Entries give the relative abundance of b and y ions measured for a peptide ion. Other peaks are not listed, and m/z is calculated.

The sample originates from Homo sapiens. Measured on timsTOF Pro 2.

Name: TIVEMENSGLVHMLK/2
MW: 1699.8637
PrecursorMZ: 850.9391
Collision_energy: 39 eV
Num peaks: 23
215.139 699 b2
314.207 749 b3
391.237 529 y3
443.250 999 b4
528.296 539 y4
574.291 490 b5
627.365 819 y5
703.333 390 b6
740.449 290 y6
797.470 559 y7
817.376 450 b7
884.502 360 y8
904.408 689 b8
961.430 430 b9
998.545 539 y9
1074.514 579 b10
1127.588 839 y10
1173.582 370 b11
1258.628 140 y11
1310.641 370 b12
1387.671 480 y12
1441.681 639 b13
1486.739 410 y13

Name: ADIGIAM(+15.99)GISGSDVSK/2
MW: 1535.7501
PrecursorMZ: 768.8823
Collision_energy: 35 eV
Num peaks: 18
234.145 457 y2
300.155 328 b3
333.213 500 y3
357.177 278 b4
448.240 350 y4
470.261 999 b5
541.298 649 b6
592.294 86 y6
679.326 421 y7
688.333 421 b7
745.355 328 b8
792.410 500 y8
849.431 357 y9
858.439 407 b9
996.467 371 y10
1067.504 414 y11
1180.588 514 y12
1237.609 143 y13

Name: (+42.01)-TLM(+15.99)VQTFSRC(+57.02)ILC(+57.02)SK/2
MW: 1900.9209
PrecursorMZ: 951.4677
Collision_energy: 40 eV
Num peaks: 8
620.344 792 y5
631.312 999 b5
732.360 396 b6
936.475 792 y7
966.460 740 b8
1170.576 603 y9
1271.624 448 y10
1282.592 603 b10

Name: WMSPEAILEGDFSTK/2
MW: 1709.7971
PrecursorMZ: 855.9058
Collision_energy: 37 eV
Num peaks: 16
318.127 260 b2
335.193 749 y3
405.159 549 b3
482.261 579 y4
597.288 480 y5
631.254 370 b5
654.309 260 y6
702.292 559 b6
783.352 999 y7
815.376 240 b7
896.436 659 y8
928.460 220 b8
1009.520 220 y9
1114.524 490 b10
1306.652 340 y12
1393.685 420 y13

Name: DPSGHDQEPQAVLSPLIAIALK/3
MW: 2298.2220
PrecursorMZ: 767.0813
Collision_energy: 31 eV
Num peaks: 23
444.318 293 y4
463.308 333 y9^2+
494.199 339 b5
546.223 201 b10^2+
581.742 436 b11^2+
628.439 57 y6
631.276 672 b12^2+
668.932 57 y13^2+
687.818 385 b13^2+
717.458 568 y14^2+
731.334 999 b14^2+
741.523 276 y7
838.576 413 y8
866.328 281 b8
925.608 419 y9
928.463 155 b18^2+
963.380 184 b9
1038.692 316 y10
1077.066 344 b21^2+
1091.439 63 b10
1137.760 57 y11
1162.476 253 b11
1261.544 258 b12

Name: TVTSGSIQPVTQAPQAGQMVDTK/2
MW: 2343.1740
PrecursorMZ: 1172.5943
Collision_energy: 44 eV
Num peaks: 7
363.187 966 y3
533.257 516 b6
593.296 999 y5
721.355 699 y6
774.399 166 b8
970.520 882 b10
1074.525 183 y10